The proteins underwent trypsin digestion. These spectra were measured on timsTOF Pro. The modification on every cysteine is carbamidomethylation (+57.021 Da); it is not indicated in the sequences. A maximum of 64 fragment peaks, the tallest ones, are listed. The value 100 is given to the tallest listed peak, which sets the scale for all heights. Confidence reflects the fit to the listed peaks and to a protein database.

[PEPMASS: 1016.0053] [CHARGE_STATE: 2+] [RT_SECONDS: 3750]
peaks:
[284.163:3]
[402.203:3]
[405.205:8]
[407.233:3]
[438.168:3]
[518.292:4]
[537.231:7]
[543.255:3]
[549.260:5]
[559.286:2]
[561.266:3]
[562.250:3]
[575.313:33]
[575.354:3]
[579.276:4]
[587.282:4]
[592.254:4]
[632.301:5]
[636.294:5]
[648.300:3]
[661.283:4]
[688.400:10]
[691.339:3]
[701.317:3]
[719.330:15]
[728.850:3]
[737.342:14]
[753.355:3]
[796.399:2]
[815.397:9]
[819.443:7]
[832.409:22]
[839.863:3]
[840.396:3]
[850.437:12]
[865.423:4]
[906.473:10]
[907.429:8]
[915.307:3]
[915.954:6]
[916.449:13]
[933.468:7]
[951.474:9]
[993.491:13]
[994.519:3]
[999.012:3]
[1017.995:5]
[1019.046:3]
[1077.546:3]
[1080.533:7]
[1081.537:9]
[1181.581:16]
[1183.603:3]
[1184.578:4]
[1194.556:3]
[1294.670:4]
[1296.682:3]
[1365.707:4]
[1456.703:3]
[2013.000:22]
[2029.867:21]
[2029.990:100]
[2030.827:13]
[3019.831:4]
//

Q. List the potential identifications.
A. TVTYNSAITSSSMIGLNSGK
Estimated probability: 99%

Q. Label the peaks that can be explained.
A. y6 575.31 | b8-H2O 832.41 | y12 1181.58 | b7-H2O 719.33 | b7 737.34 | y10 993.49 | y18++ M+1 916.45 | b8 850.44 | y9 906.47 | y7 688.40 | y11 M+1 1081.54 | b9 951.47 | y4 405.21 | y18-NH3++ 907.43 | y11 1080.53 | y8 819.44 | b9-H2O 933.47 | y18++ 915.95 | y5 518.29 | b5 579.28 | y17++ 865.42 | y14 1365.71 | y13 1294.67 | b3-H2O 284.16 | b12-H2O 1194.56 | b6-H2O 648.30 | b5-H2O 561.27 | b5-NH3 562.25 | b14 1456.70

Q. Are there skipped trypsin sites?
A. It has none.

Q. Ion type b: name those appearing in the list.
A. b5, b7, b8, b9 and b14.

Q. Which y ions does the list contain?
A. y4, y5, y6, y7, y8, y9, y10, y11, y12, y13, y14, y17 and y18.